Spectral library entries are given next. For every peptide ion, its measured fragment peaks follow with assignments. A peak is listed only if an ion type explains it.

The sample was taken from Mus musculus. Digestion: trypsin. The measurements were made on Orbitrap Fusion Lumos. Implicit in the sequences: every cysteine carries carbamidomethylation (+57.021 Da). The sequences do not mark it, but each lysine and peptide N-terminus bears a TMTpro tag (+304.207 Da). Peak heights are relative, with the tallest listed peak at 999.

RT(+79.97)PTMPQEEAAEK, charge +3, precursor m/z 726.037
226.118	134	internal PQ
231.161	36	b1^2
305.214	100	cleaved tag
355.160	127	internal PQE
451.320	417	y1
461.315	53	b1
484.203	114	internal PQEE
544.352	999	b2-98
555.241	50	internal PQEEA
562.352	65	y2-18
580.362	300	y2
614.335	44	a2
642.329	268	b2
651.399	359	y3
714.366	75	b10-98^2
722.436	335	y4
742.453	78	b4-98
822.419	391	b4-18
833.469	48	y5-18
851.479	159	y5
873.490	171	b5-98
943.477	114	a5
953.460	209	b5-18
971.470	51	b5
980.521	190	y6
1050.514	102	b6-18
1091.552	48	y7-17
1098.604	69	b7-98
1108.579	34	y7
1187.620	34	y8-18
1188.609	45	y8-17
1196.577	51	b7
1205.632	429	y8
1227.647	110	b8-98
1325.625	67	b8
1336.670	53	y9
1356.688	199	b9-98
1454.666	98	b9
1498.760	86	b11-98
1516.772	82	y11-18
1525.703	54	b10
1534.767	70	y11
1627.804	100	b12-98
2176.096	130	parent
Confidence: firm

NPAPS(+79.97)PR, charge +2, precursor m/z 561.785
112.087	42	Imm-R-17
158.092	39	y1-17
175.119	241	y1
255.145	74	y2-17
272.171	999	y2
305.214	90	cleaved tag
391.262	80	a1
419.257	604	b1
438.246	238	y4-98
516.309	96	b2
559.352	154	a3
587.346	584	b3
606.335	322	y6-98
753.420	311	b5-98
Confidence: firm